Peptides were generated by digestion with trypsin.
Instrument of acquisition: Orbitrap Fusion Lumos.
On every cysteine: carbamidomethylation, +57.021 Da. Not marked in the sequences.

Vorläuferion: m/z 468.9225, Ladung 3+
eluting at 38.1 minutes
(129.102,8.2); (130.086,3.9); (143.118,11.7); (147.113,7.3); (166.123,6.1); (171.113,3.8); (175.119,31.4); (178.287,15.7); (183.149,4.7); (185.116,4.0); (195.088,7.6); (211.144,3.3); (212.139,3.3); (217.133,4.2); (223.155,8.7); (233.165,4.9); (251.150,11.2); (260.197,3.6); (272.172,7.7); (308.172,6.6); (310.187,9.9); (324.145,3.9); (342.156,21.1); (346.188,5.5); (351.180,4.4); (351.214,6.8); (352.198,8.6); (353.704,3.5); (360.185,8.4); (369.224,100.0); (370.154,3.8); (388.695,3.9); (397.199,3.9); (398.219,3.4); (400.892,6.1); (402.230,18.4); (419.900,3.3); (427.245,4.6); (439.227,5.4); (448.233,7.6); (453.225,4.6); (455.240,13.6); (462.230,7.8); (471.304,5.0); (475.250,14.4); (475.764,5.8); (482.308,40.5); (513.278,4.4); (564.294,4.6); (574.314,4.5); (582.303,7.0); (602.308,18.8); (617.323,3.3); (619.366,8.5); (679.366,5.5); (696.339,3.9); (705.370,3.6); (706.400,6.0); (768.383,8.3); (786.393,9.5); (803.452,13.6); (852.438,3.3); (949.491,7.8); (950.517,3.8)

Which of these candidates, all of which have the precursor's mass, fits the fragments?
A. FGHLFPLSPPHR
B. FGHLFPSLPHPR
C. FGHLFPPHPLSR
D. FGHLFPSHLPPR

Answer: D

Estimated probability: 99%
Peak labels: [(175.119, "y1"), (183.149, "internal LP-CO"), (185.116, "y3++"), (195.088, "internal GH"), (211.144, "internal LP"), (223.155, "internal HL-CO"), (251.150, "internal HL"), (272.172, "y2"), (308.172, "internal GHL"), (310.187, "y5++"), (324.145, "b3-H2O"), (342.156, "b3"), (351.214, "y3-H2O"), (352.198, "y3-NH3"), (353.704, "y6++"), (369.224, "y3"), (398.219, "internal HLF"), (400.892, "y10+++"), (402.230, "y7++"), (419.900, "y11+++"), (427.245, "a4"), (453.225, "b8-H2O++"), (455.240, "b4"), (462.230, "b8++"), (475.764, "y8++"), (482.308, "y4"), (574.314, "a5"), (602.308, "b5"), (619.366, "y5"), (706.400, "y6"), (768.383, "b7-H2O"), (786.393, "b7"), (803.452, "y7"), (950.517, "y8")]